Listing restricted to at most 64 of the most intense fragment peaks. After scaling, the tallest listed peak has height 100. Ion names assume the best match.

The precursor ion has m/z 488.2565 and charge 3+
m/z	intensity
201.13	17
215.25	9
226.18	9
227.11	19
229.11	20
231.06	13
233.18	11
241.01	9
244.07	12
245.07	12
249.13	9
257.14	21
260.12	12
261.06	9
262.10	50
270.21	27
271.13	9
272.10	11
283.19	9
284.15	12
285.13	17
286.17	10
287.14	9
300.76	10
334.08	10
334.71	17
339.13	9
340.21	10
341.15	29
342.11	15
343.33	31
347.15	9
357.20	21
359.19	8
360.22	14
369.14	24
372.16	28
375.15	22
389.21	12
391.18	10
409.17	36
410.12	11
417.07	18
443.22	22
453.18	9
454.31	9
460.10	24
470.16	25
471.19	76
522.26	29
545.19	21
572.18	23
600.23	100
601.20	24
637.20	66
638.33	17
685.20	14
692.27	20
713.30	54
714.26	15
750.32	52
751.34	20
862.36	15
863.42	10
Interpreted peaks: 262.10: y2 +DK, 409.17: y3 +F, 522.26: y4 +I, 637.20: y5 +D, 750.32: y6 +I, 343.33: b3 +GRE, 600.23: b5 +QE, 300.76: b5^2+, 713.30: b6 +I, 357.20: b6^2+, 244.07: y2-H2O, 245.07: y2-NH3, 391.18: y3-H2O, 453.18: b4-H2O, 443.22: a4, 471.19: b4 or b8^2+, 410.12: y3 iso1, 601.20: b5 iso1, 638.33: y5 iso1, 714.26: b6 iso1, 751.34: y6 iso1
Proposed peptides:
1) GREQEIIDIFDK, 0.99
PTMs: none; Monoisotopic mass: 1461.7464 Da; Mass error: +0.9 ppm; Source protein: Phosphoribosylformylglycinamidine synthase subunit PurL (purL, P12042); Observed mass: 1461.748 Da

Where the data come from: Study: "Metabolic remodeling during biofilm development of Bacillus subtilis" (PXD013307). Taxon: Bacillus subtilis subsp. subtilis NCIB 3610 = ATCC 6051 = DSM 10. The sample: strain: NCIB 3610; material: pellicle biofilm cells; time: 32 h. Proteins were cut into peptides with trypsin. Method used for fragmentation: HCD. Expect fragment mass errors of up to 0.5 m/z.